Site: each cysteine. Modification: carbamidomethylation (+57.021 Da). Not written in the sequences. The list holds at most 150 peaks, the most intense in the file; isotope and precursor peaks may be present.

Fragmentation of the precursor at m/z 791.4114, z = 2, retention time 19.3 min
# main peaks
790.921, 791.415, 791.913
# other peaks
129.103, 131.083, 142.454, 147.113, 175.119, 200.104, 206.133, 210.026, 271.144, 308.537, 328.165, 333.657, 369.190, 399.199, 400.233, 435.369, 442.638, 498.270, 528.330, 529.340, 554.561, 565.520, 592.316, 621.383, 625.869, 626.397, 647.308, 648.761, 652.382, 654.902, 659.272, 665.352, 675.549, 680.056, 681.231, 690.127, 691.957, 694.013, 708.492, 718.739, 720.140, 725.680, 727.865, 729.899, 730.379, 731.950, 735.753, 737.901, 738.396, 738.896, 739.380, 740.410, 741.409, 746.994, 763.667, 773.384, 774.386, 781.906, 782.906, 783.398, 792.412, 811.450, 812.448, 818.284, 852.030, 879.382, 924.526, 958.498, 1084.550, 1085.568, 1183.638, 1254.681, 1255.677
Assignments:
175.119: y1
200.104: b3
271.144: AQA internal
328.165: b4
399.199: b5
400.233: y3
498.270: b6
528.330: y4
592.316: y10^2
740.410: y6
741.409: y6 iso1
782.906: parent-NH3^2
791.415: parent^2
791.913: parent^2 iso1
792.412: parent^2 iso2
811.450: y7
812.448: y7 iso1
924.526: y8
1084.550: y9
1183.638: y10
1254.681: y11
1255.677: y11 iso1
Peptide matches:
1) AGAQAVCLAPDKPQR (prob. 99%)
Molecular formula: C66H112N22O21S | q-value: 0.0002 | Precursor neutral mass: 1580.808 Da | Residues whose order the peaks leave open: A1-A3, P10-D11, P13-Q14

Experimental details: Digestion protease: trypsin. Fragment spectra were generated by HCD and measured on LTQ Orbitrap Elite.